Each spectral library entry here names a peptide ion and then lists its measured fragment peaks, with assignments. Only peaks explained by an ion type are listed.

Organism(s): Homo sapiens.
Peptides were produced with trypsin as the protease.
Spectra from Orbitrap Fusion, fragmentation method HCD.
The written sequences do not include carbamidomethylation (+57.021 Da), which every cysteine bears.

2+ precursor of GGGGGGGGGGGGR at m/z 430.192
175.118 (41) (y1)
289.166 (32) (y3)
346.177 (36) (y4)
403.204 (75) (y5)
460.225 (79) (y6)
517.248 (100) (y7)
574.270 (98) (y8)
631.293 (91) (y9)
688.317 (45) (y10)
Reliability: firm, 99%